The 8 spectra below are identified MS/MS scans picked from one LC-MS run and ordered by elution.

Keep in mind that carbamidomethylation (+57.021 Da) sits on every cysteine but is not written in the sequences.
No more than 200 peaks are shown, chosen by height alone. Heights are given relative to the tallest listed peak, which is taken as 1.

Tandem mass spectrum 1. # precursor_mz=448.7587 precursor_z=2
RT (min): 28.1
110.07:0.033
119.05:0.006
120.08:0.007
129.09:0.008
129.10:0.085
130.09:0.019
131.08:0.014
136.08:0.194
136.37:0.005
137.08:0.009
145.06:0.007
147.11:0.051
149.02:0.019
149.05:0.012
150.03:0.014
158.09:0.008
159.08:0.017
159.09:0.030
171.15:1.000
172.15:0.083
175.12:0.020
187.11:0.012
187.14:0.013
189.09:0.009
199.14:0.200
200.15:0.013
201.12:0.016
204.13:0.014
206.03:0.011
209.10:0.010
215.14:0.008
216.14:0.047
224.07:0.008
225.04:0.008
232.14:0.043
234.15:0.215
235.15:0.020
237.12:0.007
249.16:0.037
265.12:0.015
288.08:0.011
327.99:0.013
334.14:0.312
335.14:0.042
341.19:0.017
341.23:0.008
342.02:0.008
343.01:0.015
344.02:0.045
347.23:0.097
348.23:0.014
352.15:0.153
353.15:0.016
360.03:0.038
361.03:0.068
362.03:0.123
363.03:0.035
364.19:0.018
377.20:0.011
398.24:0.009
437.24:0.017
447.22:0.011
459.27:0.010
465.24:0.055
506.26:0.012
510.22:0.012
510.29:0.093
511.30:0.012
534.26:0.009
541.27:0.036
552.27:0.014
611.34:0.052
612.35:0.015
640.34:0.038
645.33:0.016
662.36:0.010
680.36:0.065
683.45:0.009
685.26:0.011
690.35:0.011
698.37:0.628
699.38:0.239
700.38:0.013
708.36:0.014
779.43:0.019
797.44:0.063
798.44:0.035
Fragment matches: y1 at 147.11, y2 at 234.15, y3 at 347.23, y4 at 510.29, y5 at 611.34, y6 at 698.37, y7 at 797.44, b2 at 199.14, y1-H2O at 129.10, y1-NH3 at 130.09, y2-H2O at 216.14, y6-H2O at 680.36, y7-H2O at 779.43, a2 at 171.15, internal-VS at 187.11, internal-ST at 189.09, internal-IS at 201.12, internal-TY-CO at 237.12, internal-TY at 265.12, internal-STY-H2O at 334.14, internal-STY at 352.15, internal-YIS at 364.19, internal-STYI at 465.24, Imm-Y at 136.08, Imm-Y isotope at 137.08, a2 isotope at 172.15, b2 isotope at 200.15, y2 isotope at 235.15, internal-STY-H2O isotope at 335.14, y3 isotope at 348.23, internal-STY isotope at 353.15, y4 isotope at 511.30, y6 isotope at 699.38, y6 2nd isotope at 700.38, y7 isotope at 798.44
Putative peptide: VVSTYISK [99%]
Molecular formula: C41H69N9O13; Calculated monoisotopic mass: 895.5015 Da; Precursor error: +1.5 ppm; Share of listed intensity explained: 80%; Protein: 5'-nucleotidase (NT5E, P21589); Species: Homo sapiens; Measured neutral mass: 895.503 Da

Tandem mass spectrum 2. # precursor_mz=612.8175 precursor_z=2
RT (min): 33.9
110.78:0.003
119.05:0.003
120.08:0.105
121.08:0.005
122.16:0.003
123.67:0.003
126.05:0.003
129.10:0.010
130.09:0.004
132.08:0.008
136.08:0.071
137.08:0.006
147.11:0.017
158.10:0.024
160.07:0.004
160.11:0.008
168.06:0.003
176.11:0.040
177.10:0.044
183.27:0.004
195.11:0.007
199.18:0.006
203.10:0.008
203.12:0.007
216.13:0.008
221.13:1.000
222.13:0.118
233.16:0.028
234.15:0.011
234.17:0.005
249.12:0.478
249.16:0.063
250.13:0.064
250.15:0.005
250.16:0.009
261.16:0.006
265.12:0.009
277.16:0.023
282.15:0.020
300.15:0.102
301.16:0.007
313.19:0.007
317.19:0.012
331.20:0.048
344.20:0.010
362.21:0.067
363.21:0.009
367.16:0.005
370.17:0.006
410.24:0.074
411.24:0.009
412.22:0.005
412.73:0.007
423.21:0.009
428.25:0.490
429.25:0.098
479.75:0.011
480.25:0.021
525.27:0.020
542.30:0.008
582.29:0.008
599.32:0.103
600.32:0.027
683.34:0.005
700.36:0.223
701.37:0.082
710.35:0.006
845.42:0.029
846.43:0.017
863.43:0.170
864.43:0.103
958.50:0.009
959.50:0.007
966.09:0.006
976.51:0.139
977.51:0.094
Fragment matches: y1 at 147.11, y2 at 234.15, y3 at 331.20, y4 at 428.25, y5 at 542.30, y6 at 599.32, y7 at 700.36, y8 at 863.43, y9 at 976.51, b2 at 249.12, b3 at 362.21, b4 at 525.27, b6 at 683.34, y1-H2O at 129.10, y1-NH3 at 130.09, y2-H2O at 216.13, y3-H2O at 313.19, y4-H2O at 410.24, y6-NH3 at 582.29, y8-H2O at 845.42, y8-H2O 2+ at 423.21, y9-H2O at 958.50, y9-H2O 2+ at 479.75, b3-H2O at 344.20, a2 at 221.13, internal-PP at 195.11, internal-FL-CO at 233.16, internal-LY-CO at 249.16, internal-FL at 261.16, internal-YT at 265.12, internal-LY at 277.16, internal-PPS at 282.15, internal-TGNP at 370.17, Imm-F at 120.08, Imm-Y at 136.08, Imm-F isotope at 121.08, Imm-Y isotope at 137.08, a2 isotope at 222.13, internal-FL-CO isotope at 234.17, b2 isotope at 250.13, internal-LY-CO isotope at 250.16, b3 isotope at 363.21, y4-H2O isotope at 411.24, y4 isotope at 429.25, y6 isotope at 600.32, y7 isotope at 701.37, y8-H2O isotope at 846.43, y8 isotope at 864.43, y9-H2O isotope at 959.50, y9 isotope at 977.51
Putative peptide: TFLYTGNPPSK [99%]
Molecular formula: C57H85N13O17; Calculated monoisotopic mass: 1223.6186 Da; Precursor error: +1.5 ppm; Share of listed intensity explained: 92%; Protein: 5'-nucleotidase (NT5E, P21589); Species: Homo sapiens; Measured neutral mass: 1223.620 Da

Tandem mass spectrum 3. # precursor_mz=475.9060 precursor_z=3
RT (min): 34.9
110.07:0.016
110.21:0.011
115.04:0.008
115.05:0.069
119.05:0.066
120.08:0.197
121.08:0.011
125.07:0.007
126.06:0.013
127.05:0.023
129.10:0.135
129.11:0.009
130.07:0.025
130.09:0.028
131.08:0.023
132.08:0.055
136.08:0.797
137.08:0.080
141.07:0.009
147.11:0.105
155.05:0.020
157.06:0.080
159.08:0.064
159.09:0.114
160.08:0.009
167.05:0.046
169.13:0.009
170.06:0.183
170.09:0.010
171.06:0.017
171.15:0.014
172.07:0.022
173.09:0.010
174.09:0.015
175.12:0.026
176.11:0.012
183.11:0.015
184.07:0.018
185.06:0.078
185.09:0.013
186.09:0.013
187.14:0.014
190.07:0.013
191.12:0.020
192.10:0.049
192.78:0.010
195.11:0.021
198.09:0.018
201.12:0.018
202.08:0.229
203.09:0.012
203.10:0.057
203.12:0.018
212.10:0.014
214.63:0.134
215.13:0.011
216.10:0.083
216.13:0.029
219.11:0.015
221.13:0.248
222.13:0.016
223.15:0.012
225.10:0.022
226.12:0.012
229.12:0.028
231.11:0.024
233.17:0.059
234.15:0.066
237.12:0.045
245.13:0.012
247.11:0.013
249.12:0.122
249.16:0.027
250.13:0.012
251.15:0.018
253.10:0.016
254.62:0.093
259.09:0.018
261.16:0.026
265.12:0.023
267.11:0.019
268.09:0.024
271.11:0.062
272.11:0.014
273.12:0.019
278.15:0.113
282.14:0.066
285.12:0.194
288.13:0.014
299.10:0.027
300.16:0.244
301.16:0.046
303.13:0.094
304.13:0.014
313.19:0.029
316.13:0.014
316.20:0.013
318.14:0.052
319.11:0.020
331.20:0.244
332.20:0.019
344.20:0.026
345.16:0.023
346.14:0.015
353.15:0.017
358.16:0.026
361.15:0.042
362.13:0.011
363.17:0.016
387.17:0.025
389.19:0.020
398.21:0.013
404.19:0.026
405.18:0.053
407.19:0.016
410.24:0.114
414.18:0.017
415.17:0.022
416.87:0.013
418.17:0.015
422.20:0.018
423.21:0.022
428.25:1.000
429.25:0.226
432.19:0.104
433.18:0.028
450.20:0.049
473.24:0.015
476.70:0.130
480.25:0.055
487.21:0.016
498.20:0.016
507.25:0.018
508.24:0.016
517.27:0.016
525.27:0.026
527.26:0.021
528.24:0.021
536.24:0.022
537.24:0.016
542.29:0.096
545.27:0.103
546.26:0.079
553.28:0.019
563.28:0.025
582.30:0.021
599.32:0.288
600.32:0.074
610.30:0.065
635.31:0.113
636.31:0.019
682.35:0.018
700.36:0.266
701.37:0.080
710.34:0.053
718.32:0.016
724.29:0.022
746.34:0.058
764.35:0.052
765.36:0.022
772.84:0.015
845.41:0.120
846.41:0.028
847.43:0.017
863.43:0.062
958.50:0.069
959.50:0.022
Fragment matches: y1 at 147.11, y2 at 234.15, y3 at 331.20, y4 at 428.25, y4 2+ at 214.63, y5 at 542.29, y6 at 599.32, y7 at 700.36, y8 at 863.43, b2 at 202.08, b3 at 303.13, b4 at 450.20, b5 at 563.28, y1-H2O at 129.10, y1-NH3 at 130.09, y2-H2O at 216.13, y3-H2O at 313.19, y4-H2O at 410.24, y5-NH3 at 525.27, y7-H2O at 682.35, y8-H2O at 845.41, y8-H2O 2+ at 423.21, y9-H2O at 958.50, y9-NH3 2+ at 480.25, b2-H2O at 184.07, b2-NH3 at 185.06, b3-H2O at 285.12, b4-H2O at 432.19, b5-H2O at 545.27, a2 at 174.09, a4 at 422.20, internal-TG-CO at 131.08, internal-TG-H2O at 141.07, internal-TG at 159.08, internal-GN at 172.07, internal-PS at 185.09, internal-PP at 195.11, internal-NP at 212.10, internal-TF-CO at 221.13, internal-TF-H2O at 231.11, internal-FL-CO at 233.17, internal-YT-CO at 237.12, internal-YT-H2O at 247.11, internal-TF at 249.12, internal-FL at 261.16, internal-YT at 265.12, internal-TGN at 273.12, internal-PPS at 282.14, internal-NTF-H2O at 345.16, internal-NTF at 363.17, Imm-F at 120.08, Imm-Y at 136.08, Imm-F isotope at 121.08, Imm-Y isotope at 137.08, b2 isotope at 203.09, y4 2+ isotope at 215.13, internal-TF-CO isotope at 222.13, internal-TF isotope at 250.13, y3 isotope at 332.20, y4 isotope at 429.25, y6 isotope at 600.32, y7 isotope at 701.37, y8-H2O isotope at 846.41, y9-H2O isotope at 959.50
Putative peptide: SNTFLYTGNPPSK [99%]
Molecular formula: C64H96N16O21; Calculated monoisotopic mass: 1424.6936 Da; Precursor error: +1.8 ppm; Share of listed intensity explained: 65%; Protein: 5'-nucleotidase (NT5E, P21589); Species: Homo sapiens; Measured neutral mass: 1424.696 Da

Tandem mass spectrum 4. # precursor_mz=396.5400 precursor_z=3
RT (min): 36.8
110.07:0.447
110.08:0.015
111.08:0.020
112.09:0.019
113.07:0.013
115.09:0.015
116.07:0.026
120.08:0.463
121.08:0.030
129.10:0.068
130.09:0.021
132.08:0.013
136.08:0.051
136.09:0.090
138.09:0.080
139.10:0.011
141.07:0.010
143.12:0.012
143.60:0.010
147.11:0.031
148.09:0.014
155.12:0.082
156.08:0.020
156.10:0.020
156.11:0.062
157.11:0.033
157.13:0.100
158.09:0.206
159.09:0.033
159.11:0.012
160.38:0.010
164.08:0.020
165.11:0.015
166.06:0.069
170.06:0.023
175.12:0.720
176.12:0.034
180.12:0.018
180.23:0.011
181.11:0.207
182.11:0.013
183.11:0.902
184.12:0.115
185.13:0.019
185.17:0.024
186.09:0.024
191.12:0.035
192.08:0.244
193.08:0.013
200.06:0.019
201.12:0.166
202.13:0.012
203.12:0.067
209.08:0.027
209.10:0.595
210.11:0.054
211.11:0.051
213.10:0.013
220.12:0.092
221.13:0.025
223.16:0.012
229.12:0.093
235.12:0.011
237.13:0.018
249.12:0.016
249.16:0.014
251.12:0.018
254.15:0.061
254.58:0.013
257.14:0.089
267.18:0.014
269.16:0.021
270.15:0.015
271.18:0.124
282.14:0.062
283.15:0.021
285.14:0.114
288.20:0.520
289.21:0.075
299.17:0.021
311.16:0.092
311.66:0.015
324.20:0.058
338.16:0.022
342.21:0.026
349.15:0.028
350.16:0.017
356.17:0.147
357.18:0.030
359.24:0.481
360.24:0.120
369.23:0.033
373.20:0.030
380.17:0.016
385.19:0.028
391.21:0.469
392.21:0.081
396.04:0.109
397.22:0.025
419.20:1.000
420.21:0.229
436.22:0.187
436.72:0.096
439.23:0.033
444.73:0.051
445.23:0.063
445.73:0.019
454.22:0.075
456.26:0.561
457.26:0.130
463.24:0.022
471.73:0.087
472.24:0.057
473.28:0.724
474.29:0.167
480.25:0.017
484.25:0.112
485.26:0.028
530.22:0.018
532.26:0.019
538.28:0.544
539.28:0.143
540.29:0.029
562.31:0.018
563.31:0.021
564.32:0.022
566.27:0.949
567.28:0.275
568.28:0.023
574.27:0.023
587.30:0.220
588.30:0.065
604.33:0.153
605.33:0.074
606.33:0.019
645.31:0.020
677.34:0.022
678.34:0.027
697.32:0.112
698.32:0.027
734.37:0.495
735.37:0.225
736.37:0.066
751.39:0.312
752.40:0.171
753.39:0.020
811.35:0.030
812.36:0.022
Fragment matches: y1 at 175.12, y2 at 288.20, y3 at 359.24, y3 2+ at 180.12, y4 at 473.28, y5 at 604.33, y6 at 751.39, y7 2+ at 444.73, y8 2+ at 480.25, b2 at 229.12, y1-H2O at 157.11, y1-NH3 at 158.09, y2-NH3 at 271.18, y3-NH3 at 342.21, y4-NH3 at 456.26, y5-NH3 at 587.30, y6-NH3 at 734.37, y7-NH3 2+ at 436.22, y8-NH3 2+ at 471.73, b3-H2O at 282.14, b4-H2O at 419.20, b5-H2O at 566.27, b6-H2O at 697.32, b7-H2O at 811.35, a2 at 201.12, internal-AL-CO at 157.13, internal-AH-CO at 181.11, internal-AL at 185.13, internal-NA at 186.09, internal-AH at 209.10, internal-HF-CO at 257.14, internal-HF at 285.14, internal-NAL at 299.17, internal-AHF at 356.17, internal-HFMN at 530.22, Imm-H at 110.07, Imm-R-NH3 at 112.09, Imm-F at 120.08, Imm-H isotope at 111.08, Imm-F isotope at 121.08, y1 isotope at 176.12, internal-AH-CO isotope at 182.11, a2 isotope at 202.13, internal-AH isotope at 210.11, b3-H2O isotope at 283.15, y2 isotope at 289.21, internal-AHF isotope at 357.18, y3 isotope at 360.24, b4-H2O isotope at 420.21, y7-NH3 2+ isotope at 436.72, y4-NH3 isotope at 457.26, y8-NH3 2+ isotope at 472.24, y4 isotope at 474.29, b5-H2O isotope at 567.28, b5-H2O 2nd isotope at 568.28, y5-NH3 isotope at 588.30, y5 isotope at 605.33, y5 2nd isotope at 606.33, b6-H2O isotope at 698.32, y6-NH3 isotope at 735.37, y6-NH3 2nd isotope at 736.37, y6 isotope at 752.40, b7-H2O isotope at 812.36
Putative peptide: EVAHFMNALR [99%]
Molecular formula: C52H82N16O14S; Calculated monoisotopic mass: 1186.5917 Da; Precursor error: +5.4 ppm; Share of listed intensity explained: 70%; Protein: 5'-nucleotidase (NT5E, P21589); Species: Homo sapiens; Measured neutral mass: 1186.598 Da

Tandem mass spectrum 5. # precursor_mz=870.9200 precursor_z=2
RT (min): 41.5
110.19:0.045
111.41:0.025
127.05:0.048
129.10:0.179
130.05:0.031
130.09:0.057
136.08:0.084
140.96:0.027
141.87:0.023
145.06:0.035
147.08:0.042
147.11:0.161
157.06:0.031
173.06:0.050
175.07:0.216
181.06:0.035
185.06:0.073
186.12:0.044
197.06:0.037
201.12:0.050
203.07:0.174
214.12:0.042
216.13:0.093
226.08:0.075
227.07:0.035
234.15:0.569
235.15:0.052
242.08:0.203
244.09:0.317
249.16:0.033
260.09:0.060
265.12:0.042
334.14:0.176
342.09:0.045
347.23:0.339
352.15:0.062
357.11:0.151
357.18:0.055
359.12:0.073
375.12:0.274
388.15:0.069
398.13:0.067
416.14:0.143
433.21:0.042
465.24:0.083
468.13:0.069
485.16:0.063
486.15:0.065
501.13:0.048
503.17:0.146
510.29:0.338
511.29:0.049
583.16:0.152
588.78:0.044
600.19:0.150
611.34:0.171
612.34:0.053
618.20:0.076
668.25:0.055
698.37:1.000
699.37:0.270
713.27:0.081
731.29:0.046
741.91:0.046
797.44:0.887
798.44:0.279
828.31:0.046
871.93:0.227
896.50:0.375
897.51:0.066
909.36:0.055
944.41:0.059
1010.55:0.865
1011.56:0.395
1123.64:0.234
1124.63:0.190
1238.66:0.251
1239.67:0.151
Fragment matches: y1 at 147.11, y2 at 234.15, y3 at 347.23, y4 at 510.29, y5 at 611.34, y6 at 698.37, y7 at 797.44, y8 at 896.50, y9 at 1010.55, y10 at 1123.64, y11 at 1238.66, b2 at 203.07, b3 at 260.09, b4 at 375.12, b5 at 503.17, b6 at 618.20, b7 at 731.29, y1-H2O at 129.10, y1-NH3 at 130.09, y2-H2O at 216.13, b2-H2O at 185.06, b3-H2O at 242.08, b4-H2O at 357.11, b5-H2O at 485.16, b5-NH3 at 486.15, b6-H2O at 600.19, b7-H2O at 713.27, a2 at 175.07, internal-SG-H2O at 127.05, internal-SG at 145.06, internal-GD at 173.06, internal-NV-CO at 186.12, internal-IS at 201.12, internal-NV at 214.12, internal-DQ at 244.09, internal-TY at 265.12, internal-STY-H2O at 334.14, internal-STY at 352.15, internal-QDI at 357.18, internal-DQD at 359.12, internal-SGDQ at 388.15, internal-GDQD at 416.14, internal-STYI at 465.24, Imm-Y at 136.08, y2 isotope at 235.15, y4 isotope at 511.29, y5 isotope at 612.34, y6 isotope at 699.37, y7 isotope at 798.44, y8 isotope at 897.51, y9 isotope at 1011.56, y10 isotope at 1124.63, y11 isotope at 1239.67
Putative peptide: DSGDQDINVVSTYISK [99%]
Molecular formula: C73H117N19O30; Calculated monoisotopic mass: 1739.8214 Da; Precursor error: +2.3 ppm; Share of listed intensity explained: 88%; Protein: 5'-nucleotidase (NT5E, P21589); Species: Homo sapiens; Measured neutral mass: 1739.825 Da

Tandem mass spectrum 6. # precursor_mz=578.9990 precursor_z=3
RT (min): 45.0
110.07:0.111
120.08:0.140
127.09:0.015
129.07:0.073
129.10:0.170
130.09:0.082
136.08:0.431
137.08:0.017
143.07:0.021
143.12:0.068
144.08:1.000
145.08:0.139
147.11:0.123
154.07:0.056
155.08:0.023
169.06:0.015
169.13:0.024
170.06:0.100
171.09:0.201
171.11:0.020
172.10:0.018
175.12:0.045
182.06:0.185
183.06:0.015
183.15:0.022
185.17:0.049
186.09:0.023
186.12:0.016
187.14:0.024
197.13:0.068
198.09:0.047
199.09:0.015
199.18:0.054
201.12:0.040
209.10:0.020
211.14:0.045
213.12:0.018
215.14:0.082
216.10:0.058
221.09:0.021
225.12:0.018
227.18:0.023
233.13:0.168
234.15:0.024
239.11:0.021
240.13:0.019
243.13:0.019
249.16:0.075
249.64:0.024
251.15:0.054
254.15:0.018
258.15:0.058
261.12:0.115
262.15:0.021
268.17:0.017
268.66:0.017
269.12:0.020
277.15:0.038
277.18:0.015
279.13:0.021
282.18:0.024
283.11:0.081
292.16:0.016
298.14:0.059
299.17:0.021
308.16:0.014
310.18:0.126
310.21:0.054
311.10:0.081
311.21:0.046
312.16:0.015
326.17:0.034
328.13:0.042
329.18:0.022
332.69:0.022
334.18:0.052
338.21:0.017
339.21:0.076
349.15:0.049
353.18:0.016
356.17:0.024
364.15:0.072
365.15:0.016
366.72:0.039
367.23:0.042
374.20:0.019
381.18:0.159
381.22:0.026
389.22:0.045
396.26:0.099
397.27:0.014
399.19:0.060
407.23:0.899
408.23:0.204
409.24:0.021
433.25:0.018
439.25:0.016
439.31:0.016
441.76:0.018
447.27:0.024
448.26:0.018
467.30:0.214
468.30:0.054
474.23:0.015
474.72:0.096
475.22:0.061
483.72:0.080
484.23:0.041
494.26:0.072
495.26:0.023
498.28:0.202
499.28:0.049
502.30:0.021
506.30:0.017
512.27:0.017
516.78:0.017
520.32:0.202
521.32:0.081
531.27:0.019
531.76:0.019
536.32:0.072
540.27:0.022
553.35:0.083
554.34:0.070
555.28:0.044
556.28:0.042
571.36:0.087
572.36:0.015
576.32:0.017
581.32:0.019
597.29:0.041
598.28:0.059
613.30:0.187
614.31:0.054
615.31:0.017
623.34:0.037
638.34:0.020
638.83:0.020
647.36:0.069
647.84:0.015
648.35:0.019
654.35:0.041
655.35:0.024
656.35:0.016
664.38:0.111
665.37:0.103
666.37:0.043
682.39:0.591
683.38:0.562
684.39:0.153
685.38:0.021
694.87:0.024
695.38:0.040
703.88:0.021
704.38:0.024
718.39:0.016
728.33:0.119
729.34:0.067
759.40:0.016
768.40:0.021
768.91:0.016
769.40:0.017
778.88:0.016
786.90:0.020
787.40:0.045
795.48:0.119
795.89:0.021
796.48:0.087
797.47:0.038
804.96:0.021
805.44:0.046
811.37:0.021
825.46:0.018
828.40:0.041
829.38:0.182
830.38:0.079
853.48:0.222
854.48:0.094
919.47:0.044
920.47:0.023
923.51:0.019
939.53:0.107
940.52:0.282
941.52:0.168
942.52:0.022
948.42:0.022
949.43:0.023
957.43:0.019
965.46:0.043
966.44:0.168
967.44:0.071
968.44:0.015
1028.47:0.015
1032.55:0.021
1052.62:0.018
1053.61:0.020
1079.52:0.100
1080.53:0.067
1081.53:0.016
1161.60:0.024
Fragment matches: y1 at 147.11, y2 at 310.18, y3 at 407.23, y4 at 520.32, y5 at 683.38, y7 at 853.48, y8 at 940.52, y9 at 1053.61, b2 at 186.12, b4 at 396.26, b5 at 467.30, b7 at 682.39, b8 at 795.48, b9 2+ at 441.76, b10 at 939.53, b11 at 1052.62, y1-H2O at 129.10, y1-NH3 at 130.09, y2-H2O at 292.16, y3-H2O at 389.22, y4-H2O at 502.30, y13-NH3 2+ at 718.39, b6-H2O at 536.32, b7-H2O at 664.38, b7-NH3 at 665.37, b7-H2O 2+ at 332.69, b9-NH3 2+ at 433.25, a5 at 439.31, internal-ISG-H2O at 240.13, internal-ISG at 258.15, internal-GPL at 268.17, internal-PLA at 282.18, internal-SQI at 329.18, internal-GLY at 334.18, internal-GPLA at 339.21, Imm-Y at 136.08, Imm-Y isotope at 137.08, b4 isotope at 397.27, y3 isotope at 408.23, y3 2nd isotope at 409.24, b5 isotope at 468.30, y4 isotope at 521.32, b7-NH3 isotope at 666.37, y5 isotope at 684.39, y5 2nd isotope at 685.38, b8 isotope at 796.48, y7 isotope at 854.48, y8 isotope at 941.52, y8 2nd isotope at 942.52
Putative peptide: KGPLASQISGLYLPYK [99%]
Molecular formula: C82H131N19O22; Calculated monoisotopic mass: 1733.9716 Da; Precursor error: +2.1 ppm; Share of listed intensity explained: 43%; Protein: 5'-nucleotidase (NT5E, P21589); Species: Homo sapiens; Measured neutral mass: 1733.975 Da

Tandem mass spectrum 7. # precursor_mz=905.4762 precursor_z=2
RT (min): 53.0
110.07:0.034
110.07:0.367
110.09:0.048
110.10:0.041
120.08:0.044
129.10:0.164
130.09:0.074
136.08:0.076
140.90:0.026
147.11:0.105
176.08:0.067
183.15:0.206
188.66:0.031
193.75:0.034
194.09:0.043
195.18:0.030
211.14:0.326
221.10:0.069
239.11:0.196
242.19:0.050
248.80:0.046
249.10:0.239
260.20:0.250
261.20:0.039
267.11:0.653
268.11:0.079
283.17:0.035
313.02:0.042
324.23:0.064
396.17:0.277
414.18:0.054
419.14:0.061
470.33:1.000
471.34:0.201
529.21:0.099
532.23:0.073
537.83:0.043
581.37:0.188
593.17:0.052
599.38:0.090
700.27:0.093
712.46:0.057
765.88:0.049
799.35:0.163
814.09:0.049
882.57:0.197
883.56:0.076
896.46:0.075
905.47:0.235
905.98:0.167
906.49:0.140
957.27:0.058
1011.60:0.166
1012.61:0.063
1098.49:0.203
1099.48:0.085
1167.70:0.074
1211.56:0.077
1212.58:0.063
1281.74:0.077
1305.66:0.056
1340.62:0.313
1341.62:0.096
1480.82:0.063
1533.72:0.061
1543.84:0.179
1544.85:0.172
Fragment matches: y1 at 147.11, y2 at 260.20, y4 at 470.33, y5 at 599.38, y6 at 712.46, y8 at 882.57, y9 at 1011.60, y11 at 1167.70, y12 at 1281.74, y14 at 1543.84, b2 at 267.11, b3 at 414.18, b4 at 529.21, b6 at 700.27, b7 at 799.35, b10 at 1098.49, b11 at 1211.56, b12 at 1340.62, y1-H2O at 129.10, y1-NH3 at 130.09, y2-H2O at 242.19, y5-H2O at 581.37, b2-H2O at 249.10, b3-H2O at 396.17, b14-NH3 at 1533.72, a2 at 239.11, parent-H2O 2+ at 896.46, parent 2+ at 905.47, internal-PL-CO at 183.15, internal-PL at 211.14, internal-PLL at 324.23, Imm-H at 110.07, Imm-F at 120.08, y2 isotope at 261.20, b2 isotope at 268.11, y4 isotope at 471.34, y8 isotope at 883.56, parent 2+ isotope at 905.98, y9 isotope at 1012.61, b12 isotope at 1341.62, y14 isotope at 1544.85
Putative peptide: HEFDNGVEGLIEPLLK [99%]
Molecular formula: C82H128N20O26; Calculated monoisotopic mass: 1808.9309 Da; Precursor error: +3.9 ppm; Share of listed intensity explained: 84%; Protein: 5'-nucleotidase (NT5E, P21589); Species: Homo sapiens; Measured neutral mass: 1808.938 Da

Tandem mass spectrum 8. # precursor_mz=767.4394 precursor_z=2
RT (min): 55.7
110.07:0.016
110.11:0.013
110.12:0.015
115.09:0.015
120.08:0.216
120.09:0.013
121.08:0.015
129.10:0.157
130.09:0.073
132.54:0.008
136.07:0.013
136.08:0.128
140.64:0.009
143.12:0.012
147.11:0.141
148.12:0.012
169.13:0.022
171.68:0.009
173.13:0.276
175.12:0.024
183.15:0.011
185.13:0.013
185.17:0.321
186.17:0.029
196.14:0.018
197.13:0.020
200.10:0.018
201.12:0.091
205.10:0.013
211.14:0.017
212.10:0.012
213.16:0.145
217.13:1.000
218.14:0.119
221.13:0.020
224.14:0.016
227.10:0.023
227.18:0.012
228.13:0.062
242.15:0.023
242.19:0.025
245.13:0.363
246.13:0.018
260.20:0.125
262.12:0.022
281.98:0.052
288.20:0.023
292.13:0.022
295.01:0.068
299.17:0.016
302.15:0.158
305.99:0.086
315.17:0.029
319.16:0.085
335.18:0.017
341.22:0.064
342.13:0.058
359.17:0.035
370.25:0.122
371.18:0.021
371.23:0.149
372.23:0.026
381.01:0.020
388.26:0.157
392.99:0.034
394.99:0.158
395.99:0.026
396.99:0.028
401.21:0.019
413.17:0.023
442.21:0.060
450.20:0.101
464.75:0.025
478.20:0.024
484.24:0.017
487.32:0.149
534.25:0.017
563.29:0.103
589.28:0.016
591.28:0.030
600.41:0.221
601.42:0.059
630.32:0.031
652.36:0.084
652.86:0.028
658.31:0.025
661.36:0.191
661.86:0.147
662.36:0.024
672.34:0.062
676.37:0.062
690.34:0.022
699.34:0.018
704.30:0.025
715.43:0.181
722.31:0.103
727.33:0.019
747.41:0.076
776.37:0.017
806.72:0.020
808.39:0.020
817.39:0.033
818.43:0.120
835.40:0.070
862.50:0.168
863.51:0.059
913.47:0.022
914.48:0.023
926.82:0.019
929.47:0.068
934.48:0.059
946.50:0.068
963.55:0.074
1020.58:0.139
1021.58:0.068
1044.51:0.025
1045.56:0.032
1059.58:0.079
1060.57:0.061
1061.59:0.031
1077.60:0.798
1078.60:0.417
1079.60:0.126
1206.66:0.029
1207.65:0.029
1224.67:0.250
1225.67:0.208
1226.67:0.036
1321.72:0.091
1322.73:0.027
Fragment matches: y1 at 147.11, y2 at 260.20, y3 at 388.26, y4 at 487.32, y5 at 600.41, y6 at 715.43, y7 at 862.50, y8 at 963.55, y9 at 1020.58, y10 at 1077.60, y11 at 1224.67, y12 at 1321.72, y12 2+ at 661.36, b2 at 213.16, y1-H2O at 129.10, y1-NH3 at 130.09, y2-H2O at 242.19, y3-H2O at 370.25, y3-NH3 at 371.23, y10-H2O at 1059.58, y10-NH3 at 1060.57, y11-H2O at 1206.66, y11-NH3 at 1207.65, y12-H2O 2+ at 652.36, a2 at 185.17, internal-LP-CO at 183.15, internal-FG at 205.10, internal-LP at 211.14, internal-PF-CO at 217.13, internal-VQ at 228.13, internal-QL at 242.15, internal-PF at 245.13, internal-FGG at 262.12, internal-PFG at 302.15, internal-LVQ at 341.22, internal-PFGG at 359.17, Imm-F at 120.08, Imm-F isotope at 121.08, y1 isotope at 148.12, a2 isotope at 186.17, internal-PF-CO isotope at 218.14, internal-PF isotope at 246.13, y3-NH3 isotope at 372.23, y5 isotope at 601.42, y12-H2O 2+ isotope at 652.86, y12 2+ isotope at 661.86, y12 2+ 2nd isotope at 662.36, y7 isotope at 863.51, y9 isotope at 1021.58, y10 isotope at 1078.60, y10 2nd isotope at 1079.60, y11 isotope at 1225.67, y11 2nd isotope at 1226.67
Putative peptide: VLPFGGTFDLVQLK [99%]
Molecular formula: C74H116N16O19; Calculated monoisotopic mass: 1532.8603 Da; Precursor error: +2.6 ppm; Share of listed intensity explained: 70%; Protein: 5'-nucleotidase (NT5E, P21589); Species: Homo sapiens; Measured neutral mass: 1532.864 Da

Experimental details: In terms of species, the sample is from Homo sapiens. For these spectra the fragmentation method was HCD.